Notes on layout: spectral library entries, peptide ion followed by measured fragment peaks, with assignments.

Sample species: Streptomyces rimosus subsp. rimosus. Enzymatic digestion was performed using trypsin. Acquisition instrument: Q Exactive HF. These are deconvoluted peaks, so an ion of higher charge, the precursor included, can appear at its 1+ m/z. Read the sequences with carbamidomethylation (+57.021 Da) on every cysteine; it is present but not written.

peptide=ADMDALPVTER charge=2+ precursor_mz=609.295
mz:84.05 int:5 imm(E-H2O)
mz:86.10 int:55 imm(L/I)
mz:104.05 int:30 imm(M)
mz:105.07 int:12
mz:110.07 int:17
mz:112.09 int:4 imm(R-NH3)
mz:115.09 int:4
mz:120.08 int:9
mz:129.10 int:11
mz:136.08 int:5
mz:141.07 int:5
mz:147.11 int:5
mz:158.09 int:5 y1-NH3
mz:159.08 int:8 a2
mz:169.10 int:5
mz:169.13 int:5
mz:171.11 int:4
mz:173.13 int:8 int(VT-CO)
mz:175.12 int:32 y1
mz:183.11 int:11 int(VT-H2O)
mz:185.17 int:13
mz:187.07 int:14 b2
mz:191.09 int:5
mz:199.11 int:8
mz:199.18 int:4
mz:201.12 int:7 int(VT)
mz:213.16 int:12
mz:215.14 int:8
mz:227.10 int:13
mz:233.17 int:5
mz:243.13 int:5
mz:247.08 int:11 int(DM)
mz:258.11 int:4
mz:284.16 int:7
mz:300.16 int:12 int(DAL)
mz:318.11 int:15 b3
mz:362.10 int:5 int(DMD)
mz:373.14 int:5
mz:433.14 int:9 b4
mz:500.25 int:4
mz:504.18 int:6 b5
mz:559.31 int:14
mz:584.31 int:5 y5-NH3
mz:601.33 int:100 y5
mz:607.35 int:5
mz:619.33 int:5
mz:638.40 int:5
mz:675.35 int:5
mz:690.36 int:16
mz:714.42 int:22 y6
mz:746.39 int:13
mz:785.46 int:26 y7
mz:819.40 int:7
mz:846.46 int:4
mz:891.40 int:5
mz:900.48 int:23 y8
mz:916.46 int:46
mz:971.55 int:5
mz:973.50 int:5
mz:974.52 int:12
mz:1004.48 int:6
mz:1017.50 int:5
mz:1031.52 int:6 y9
mz:1087.63 int:6
How sure: confident

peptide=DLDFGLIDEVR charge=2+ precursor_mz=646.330
mz:101.07 int:4
mz:102.06 int:9 imm(E)
mz:110.07 int:15
mz:120.08 int:38 imm(F)
mz:129.10 int:28
mz:130.07 int:4
mz:130.09 int:5
mz:136.08 int:54
mz:141.10 int:4
mz:143.12 int:5
mz:147.11 int:9
mz:157.13 int:4
mz:159.09 int:5
mz:169.10 int:4
mz:173.13 int:6
mz:175.12 int:26 y1
mz:183.11 int:8
mz:183.15 int:4
mz:185.16 int:5
mz:187.11 int:5
mz:191.09 int:6
mz:197.13 int:5
mz:201.12 int:100 a2
mz:207.11 int:37
mz:211.14 int:5
mz:213.16 int:4
mz:229.12 int:45 b2
mz:235.11 int:35 int(DF-CO)
mz:242.15 int:6
mz:248.16 int:8
mz:249.16 int:20
mz:258.11 int:4
mz:263.10 int:6 int(DF)
mz:274.19 int:34 y2
mz:277.16 int:7
mz:286.14 int:6
mz:320.13 int:10 int(DFG)
mz:328.19 int:6
mz:342.20 int:5 int(LID)
mz:344.15 int:33 b3
mz:387.20 int:4
mz:401.18 int:5
mz:403.23 int:16 y3
mz:418.27 int:5
mz:463.22 int:5
mz:500.29 int:4
mz:505.30 int:11
mz:518.26 int:19 y4
mz:618.39 int:15
mz:631.34 int:35 y5
mz:660.37 int:8
mz:709.37 int:4
mz:717.45 int:12
mz:744.43 int:17 y6
mz:773.46 int:8
mz:801.45 int:67 y7
mz:830.54 int:7
mz:943.56 int:8
mz:945.56 int:15
mz:948.52 int:41 y8
mz:979.47 int:11
mz:1014.60 int:13
mz:1058.65 int:10
mz:1063.54 int:40 y9
How sure: confident

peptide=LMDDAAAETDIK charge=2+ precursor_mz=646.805
mz:101.07 int:8
mz:104.05 int:18 imm(M)
mz:110.07 int:27
mz:120.08 int:9
mz:129.10 int:26 y1-H2O
mz:130.09 int:8 y1-NH3
mz:136.08 int:8
mz:147.11 int:27 y1
mz:169.10 int:8
mz:169.13 int:100
mz:171.15 int:10
mz:175.12 int:21
mz:185.17 int:22
mz:199.14 int:7
mz:201.09 int:35
mz:213.16 int:23
mz:217.14 int:80 a2
mz:226.12 int:11
mz:245.13 int:15 b2
mz:260.20 int:21 y2
mz:262.14 int:40
mz:268.17 int:10
mz:296.16 int:21
mz:300.16 int:17
mz:302.10 int:16 int(DDA)
mz:314.17 int:31
mz:333.18 int:66
mz:362.10 int:9 int(MDD)
mz:367.20 int:7
mz:373.14 int:10 int(DDAA)
mz:375.23 int:8 y3
mz:446.26 int:23
mz:476.27 int:18 y4
mz:484.33 int:22
mz:500.24 int:7
mz:517.30 int:6
mz:581.38 int:17
mz:602.30 int:8
mz:605.31 int:11 y5
mz:628.33 int:48
mz:638.37 int:9
mz:676.35 int:26 y6
mz:723.39 int:26
mz:747.39 int:28 y7
mz:753.40 int:8
mz:774.35 int:9
mz:787.50 int:10
mz:815.49 int:19
mz:818.43 int:18 y8
mz:822.46 int:8
mz:865.38 int:8
mz:868.43 int:19
mz:933.45 int:17 y9
mz:937.41 int:10
mz:967.50 int:26
mz:980.41 int:9
mz:1008.45 int:12
mz:1030.46 int:6
mz:1048.48 int:66 y10
mz:1080.58 int:25
mz:1093.50 int:8
mz:1107.63 int:10
mz:1121.53 int:7
mz:1179.52 int:16 y11
How sure: confident